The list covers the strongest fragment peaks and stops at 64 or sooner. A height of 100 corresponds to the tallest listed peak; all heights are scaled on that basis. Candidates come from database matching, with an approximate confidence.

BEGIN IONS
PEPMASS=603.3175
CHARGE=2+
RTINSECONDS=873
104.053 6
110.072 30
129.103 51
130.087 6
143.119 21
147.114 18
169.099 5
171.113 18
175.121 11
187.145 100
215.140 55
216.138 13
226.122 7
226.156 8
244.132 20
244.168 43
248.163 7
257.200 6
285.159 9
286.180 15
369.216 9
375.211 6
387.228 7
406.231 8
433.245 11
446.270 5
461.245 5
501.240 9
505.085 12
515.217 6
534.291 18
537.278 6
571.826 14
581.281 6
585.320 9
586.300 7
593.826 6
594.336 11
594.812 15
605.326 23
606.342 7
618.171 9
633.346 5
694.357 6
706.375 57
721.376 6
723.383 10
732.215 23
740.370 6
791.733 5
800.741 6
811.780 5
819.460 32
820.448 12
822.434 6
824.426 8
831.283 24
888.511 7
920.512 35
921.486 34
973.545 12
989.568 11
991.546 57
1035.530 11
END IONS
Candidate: AVNPTSVMGTTK, probability 99%
Mods: none; Matched intensity: 22%; Backbone bonds with an ion: 8 of 11; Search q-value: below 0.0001; Species: Acididesulfobacillus acetoxydans; Neutral mass: 1204.620 Da; Order not shown by the fragments: A1-V2, S6-V7, G9-T10
Fragment matches: y1 147.114, y2 248.163, y4 406.231, y5 537.278, y7 723.383, y8 824.426, y9 921.486, y9++ 461.245, y10 1035.530, b2 171.113, b3 285.159, y1-H2O 129.103, y1-NH3 130.087, a2 143.119, prec-NH3++ 594.812, imm M 104.053
Probable second peptide in the scan: TLATLTATGQTK/2 at m/z 603.34, with b2 215.140, b3 286.180, b4 387.228, y4 433.245, y5 534.291, y9 920.512

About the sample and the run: Sample source (organism): Acididesulfobacillus acetoxydans. Experimental condition: strain: DSM 29876; material: cells; medium: anoxic basal medium with glycerol and yeast extract; time: mid-exponential phase; treatment: nitrate as electron acceptor (20 mM nitrate). Enzyme used for proteolysis: trypsin. MS/MS on Orbitrap Exploris 480, fragmentation by HCD.